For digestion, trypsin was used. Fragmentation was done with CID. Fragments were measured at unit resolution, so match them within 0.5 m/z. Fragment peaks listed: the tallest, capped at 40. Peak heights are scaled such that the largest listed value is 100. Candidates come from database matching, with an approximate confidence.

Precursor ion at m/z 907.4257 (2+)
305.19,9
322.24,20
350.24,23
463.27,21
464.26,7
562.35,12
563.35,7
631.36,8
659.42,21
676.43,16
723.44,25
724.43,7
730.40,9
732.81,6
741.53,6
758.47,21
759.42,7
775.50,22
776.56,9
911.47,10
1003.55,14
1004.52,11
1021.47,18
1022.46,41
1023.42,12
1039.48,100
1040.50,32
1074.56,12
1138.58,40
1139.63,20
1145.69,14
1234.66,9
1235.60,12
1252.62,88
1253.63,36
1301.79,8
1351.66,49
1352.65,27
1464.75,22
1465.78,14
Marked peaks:
322.24,a2
350.24,b2
463.27,b3
464.26,b3 iso1
562.35,b4
563.35,y5
659.42,b5-NH3
676.43,b5
723.44,y6
724.43,y6 iso1
732.81,y13^2
758.47,b6-NH3
759.42,b6-NH3 iso1
775.50,b6
776.56,b6 iso1
911.47,y8
1021.47,y9-H2O
1022.46,y9-NH3
1023.42,y9-NH3 iso1
1039.48,y9
1040.50,y9 iso1
1074.56,b9-NH3
1138.58,y10
1139.63,y10 iso1
1234.66,b10-NH3
1235.60,y11-NH3
1252.62,y11
1253.63,y11 iso1
1351.66,y12
1352.65,y12 iso1
1464.75,y13
1465.78,y13 iso1
Interpretation: WYIVNVQTSC(cam)EN(deam)TAK
Confidence: strong, 95%
Elemental formula: C79H120N20O27S
Calculated mass: 1812.8353 Da
Mass error: +0.9 ppm
Source protein: Transcription termination/antitermination protein NusG (nusG, A0A162GHP5)
Protein's organism: Bdellovibrio bacteriovorus